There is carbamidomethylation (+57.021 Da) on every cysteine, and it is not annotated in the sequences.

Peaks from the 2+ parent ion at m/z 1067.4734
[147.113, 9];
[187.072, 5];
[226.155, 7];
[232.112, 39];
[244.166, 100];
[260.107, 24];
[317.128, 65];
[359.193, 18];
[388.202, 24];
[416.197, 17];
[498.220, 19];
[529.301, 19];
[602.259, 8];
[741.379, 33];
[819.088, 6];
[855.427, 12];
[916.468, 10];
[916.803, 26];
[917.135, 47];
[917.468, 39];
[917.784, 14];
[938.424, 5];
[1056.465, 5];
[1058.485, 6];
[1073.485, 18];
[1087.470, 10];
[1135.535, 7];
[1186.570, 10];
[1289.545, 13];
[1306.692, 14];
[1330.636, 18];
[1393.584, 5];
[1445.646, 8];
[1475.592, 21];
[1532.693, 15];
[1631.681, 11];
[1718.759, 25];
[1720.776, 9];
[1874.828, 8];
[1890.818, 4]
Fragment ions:
- 244.166: y2
- 317.128: b3
- 232.112: a2
- 741.379: y7
- 1718.759: y16
- 388.202: a4
- 260.107: b2
- 529.301: y5
- 498.220: PDGID internal
- 1073.485: y9
- 1330.636: y12
- 359.193: y3
- 416.197: b4
- 1532.693: y14
- 855.427: y8
- 1186.570: y10
- 147.113: y1
- 1445.646: y13
- 1874.828: y18
- 602.259: b6
- 226.155: y2-H2O
- 1058.485: precursor-H2O 2+
- 1056.465: y9-NH3
- 1393.584: b13
- 187.072: GE internal
- 1890.818: b18
Candidate peptides:
- CVGVGESDGSIW(diox)NPDGIDPK	0.90
Mods: dioxidation on W12 | Precursor error: +0.1 ppm | Backbone bonds with an ion: 14 of 19 | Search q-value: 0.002 | Protein's organism: Mus musculus | Measured neutral mass: 2132.932 Da | Order not fixed by the main ion series: C1-V2, G5-E6, G9-S10, P14-D15, G16-I17

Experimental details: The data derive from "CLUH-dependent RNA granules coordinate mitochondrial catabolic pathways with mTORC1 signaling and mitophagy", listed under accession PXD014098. Derived from Mus musculus. Conditions of this sample: material: primary hepatocytes; genotype: liver-specific Cluh knockout. The peptides result from digestion with trypsin. Spectra were acquired by HCD fragmentation; the instrument was Q Exactive.